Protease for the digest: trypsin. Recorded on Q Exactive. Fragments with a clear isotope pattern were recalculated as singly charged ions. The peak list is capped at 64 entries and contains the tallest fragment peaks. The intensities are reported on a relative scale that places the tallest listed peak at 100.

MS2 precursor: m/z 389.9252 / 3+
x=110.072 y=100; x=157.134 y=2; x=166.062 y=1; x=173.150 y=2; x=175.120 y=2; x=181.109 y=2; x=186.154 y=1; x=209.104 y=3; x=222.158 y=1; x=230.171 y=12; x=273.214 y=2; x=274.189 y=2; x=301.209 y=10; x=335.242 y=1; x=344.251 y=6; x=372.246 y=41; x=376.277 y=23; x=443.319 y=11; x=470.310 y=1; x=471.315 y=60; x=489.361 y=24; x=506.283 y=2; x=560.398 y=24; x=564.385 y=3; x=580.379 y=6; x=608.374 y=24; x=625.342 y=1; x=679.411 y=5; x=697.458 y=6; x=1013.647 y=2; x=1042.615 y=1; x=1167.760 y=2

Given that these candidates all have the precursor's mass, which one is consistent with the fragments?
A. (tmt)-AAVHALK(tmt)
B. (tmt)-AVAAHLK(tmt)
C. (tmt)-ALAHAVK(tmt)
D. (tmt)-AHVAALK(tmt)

It is A, (tmt)-AAVHALK(tmt).

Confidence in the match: 0.99
Annotation: 110.072 -> immonium H | 181.109 -> int(HA-CO) | 209.104 -> int(HA) | 230.171 -> intact tag | 273.214 -> a(1) | 301.209 -> b(1) | 344.251 -> a(2) | 372.246 -> b(2) | 376.277 -> y(1) | 443.319 -> a(3) | 471.315 -> b(3) | 489.361 -> y(2) | 560.398 -> y(3) | 580.379 -> a(4) | 608.374 -> b(4) | 679.411 -> b(5) | 697.458 -> y(4) | 1167.760 -> precursor